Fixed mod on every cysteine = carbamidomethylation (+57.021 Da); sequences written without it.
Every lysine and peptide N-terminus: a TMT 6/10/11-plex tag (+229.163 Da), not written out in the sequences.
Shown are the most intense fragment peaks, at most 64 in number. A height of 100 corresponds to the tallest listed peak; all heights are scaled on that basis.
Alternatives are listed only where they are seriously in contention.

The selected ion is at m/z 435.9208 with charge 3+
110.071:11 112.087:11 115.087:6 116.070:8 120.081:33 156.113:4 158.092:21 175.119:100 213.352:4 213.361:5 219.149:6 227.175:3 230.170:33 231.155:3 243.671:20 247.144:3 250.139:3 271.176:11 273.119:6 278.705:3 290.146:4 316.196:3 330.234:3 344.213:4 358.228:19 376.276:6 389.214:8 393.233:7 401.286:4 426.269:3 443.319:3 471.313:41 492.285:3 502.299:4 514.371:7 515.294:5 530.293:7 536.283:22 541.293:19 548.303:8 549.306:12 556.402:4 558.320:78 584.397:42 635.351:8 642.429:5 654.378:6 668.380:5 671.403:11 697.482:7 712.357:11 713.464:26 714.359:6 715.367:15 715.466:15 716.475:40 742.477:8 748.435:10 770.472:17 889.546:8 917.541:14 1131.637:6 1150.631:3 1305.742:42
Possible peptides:
1. RGDIVFVDR (confidence 99%)
Modifications: only the fixed ones; Formula: C55[13C]4H97N16[15N]O16; Matched intensity: 55%; Bond coverage: 6 of 8; Protein: Serine palmitoyltransferase 1 (SPTLC1, O15269); Organism: Homo sapiens; Neutral mass: 1304.741 Da
Peak identities:
| m/z | ion |
|---|---|
| 112.087 | immonium R-NH3 |
| 120.081 | immonium F |
| 158.092 | y1-NH3 |
| 175.119 | y1 |
| 219.149 | int(VF-CO) |
| 230.170 | cleaved tag |
| 247.144 | int(VF) |
| 273.119 | y2-NH3 |
| 290.146 | y2 |
| 389.214 | y3 |
| 426.269 | b2-NH3 |
| 536.283 | y4 |
| 541.293 | b3-NH3 |
| 558.320 | b3 |
| 635.351 | y5 |
| 654.378 | b4-NH3 |
| 671.403 | b4 |
| 742.477 | a5 |
| 748.435 | y6 |
| 770.472 | b5 |
| 889.546 | a6 |
| 917.541 | b6 |
| 1131.637 | b8 |
| 1305.742 | prec |

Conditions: Organism(s): Homo sapiens. Experimental condition: material: esophageal biopsy; multiplexed: Barrett's esophagus, paired adjacent normal and non-Barrett's control biopsies. The protease used was trypsin. The spectra were recorded on Q Exactive HF-X. Peaks come from MaxQuant's processed lists, in which most multiply charged fragments are given as 1+.